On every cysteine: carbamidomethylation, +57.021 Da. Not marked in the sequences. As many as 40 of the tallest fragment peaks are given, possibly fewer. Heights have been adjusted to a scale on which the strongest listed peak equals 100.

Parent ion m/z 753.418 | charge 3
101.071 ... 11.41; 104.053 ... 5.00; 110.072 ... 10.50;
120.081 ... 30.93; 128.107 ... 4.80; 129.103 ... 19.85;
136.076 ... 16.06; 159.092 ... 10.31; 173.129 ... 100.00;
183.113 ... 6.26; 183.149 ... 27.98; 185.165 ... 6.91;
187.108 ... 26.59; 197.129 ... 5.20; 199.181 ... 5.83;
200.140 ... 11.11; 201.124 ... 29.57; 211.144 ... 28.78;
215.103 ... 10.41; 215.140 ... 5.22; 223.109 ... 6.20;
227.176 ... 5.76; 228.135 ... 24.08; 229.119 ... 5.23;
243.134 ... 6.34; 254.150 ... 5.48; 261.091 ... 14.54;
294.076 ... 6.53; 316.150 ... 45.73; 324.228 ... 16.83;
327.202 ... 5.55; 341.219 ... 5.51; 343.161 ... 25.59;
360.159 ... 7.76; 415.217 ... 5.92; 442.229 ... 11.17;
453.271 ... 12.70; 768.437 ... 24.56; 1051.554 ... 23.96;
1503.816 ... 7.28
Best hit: SIDVQVLPLLEPADHREIIT
Conf.: 90%
Not ruled out: -
Backbone bonds with an ion: 6 of 19 | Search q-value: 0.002 | Measured neutral mass: 2257.232 Da | Specificity: one end was not made by the enzyme | Stretches of unproven order: S1-I2, Q5-L7, P8-E11, P12-D14, H15-T20
Annotated peaks:
101.071: immonium Q
110.072: immonium H
173.129: a(2)
183.113: b(2)-H2O
183.149: LP-CO internal
187.108: DV-CO internal
199.181: LL-CO internal
200.140: VQ-CO internal
201.124: b(2)
211.144: LP internal
215.103: DV internal
215.140: y(2)-H2O
227.176: LL internal
228.135: VQ internal
229.119: ID internal
243.134: LE internal
316.150: b(3)
324.228: LPL internal
327.202: VQV internal
341.219: QVL internal
343.161: DVQ internal
415.217: b(4)
442.229: DVQV internal
453.271: PLLE internal
768.437: y(6)
1051.554: y(9)
1503.816: y(13)

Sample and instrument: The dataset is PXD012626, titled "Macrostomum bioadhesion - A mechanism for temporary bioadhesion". Sample: Macrostomum lignano. Sample conditions: strain: DV1. Digestion of the proteins employed trypsin. The fragmentation method was HCD, and the measurements were made on Q Exactive.